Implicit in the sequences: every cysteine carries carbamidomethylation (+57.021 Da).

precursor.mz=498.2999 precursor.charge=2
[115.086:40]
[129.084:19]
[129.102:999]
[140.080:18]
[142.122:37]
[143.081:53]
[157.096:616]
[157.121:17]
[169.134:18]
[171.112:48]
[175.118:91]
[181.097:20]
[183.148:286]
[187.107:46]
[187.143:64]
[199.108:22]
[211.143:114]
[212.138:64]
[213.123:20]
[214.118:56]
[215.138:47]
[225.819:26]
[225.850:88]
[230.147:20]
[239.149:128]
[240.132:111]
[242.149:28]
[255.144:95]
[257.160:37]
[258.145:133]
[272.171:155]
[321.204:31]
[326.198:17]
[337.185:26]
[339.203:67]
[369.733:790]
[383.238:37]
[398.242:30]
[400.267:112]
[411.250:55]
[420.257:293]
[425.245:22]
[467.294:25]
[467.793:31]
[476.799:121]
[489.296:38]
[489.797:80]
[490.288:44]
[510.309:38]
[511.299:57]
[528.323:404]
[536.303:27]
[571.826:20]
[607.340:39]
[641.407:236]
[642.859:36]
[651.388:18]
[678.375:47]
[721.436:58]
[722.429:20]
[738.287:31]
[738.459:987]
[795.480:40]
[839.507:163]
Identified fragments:
175.118	y1 +R
272.171	y2 +P
400.267	y3 +K
528.323	y4 +Q
641.407	y5 +I
321.204	y5^2+
738.459	y6 +P
369.733	y6^2+
839.507	y7 +T
420.257	y7^2+
157.096	b1 +(carb)-I
258.145	b2 +T
411.250	b7^2+
255.144	y2-NH3
383.238	y3-NH3
510.309	y4-H2O
511.299	y4-NH3
721.436	y6-NH3
240.132	b2-H2O
337.185	b3-H2O
129.102	a1
230.147	a2
489.296	parent-H2O^2+
171.112	internal TP-CO
181.097	internal TP-H2O
183.148	internal PI-CO
199.108	internal TP
211.143	internal PI
242.149	internal IQ
257.160	internal QK
339.203	internal PIQ
467.294	internal PIQK
Sequence: (carb)-ITPIQKPR [90%]
PTMs: carbamylation on the N-terminus; Monoisotopic mass: 994.5924 Da; Precursor error: -7.1 ppm; Intensity explained: 82%; Bonds covered: 7 of 7; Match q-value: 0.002; Source protein: SWI/SNF-related matrix-associated actin-dependent regulator of chromatin subfamily A member 4 (SMARCA4, P51532); Species: Homo sapiens; Observed mass: 994.585 Da; Order not shown by the fragments: none

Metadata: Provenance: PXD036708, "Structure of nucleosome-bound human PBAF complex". The material is from Homo sapiens. The proteins underwent trypsin digestion. Measured on Q Exactive (HCD).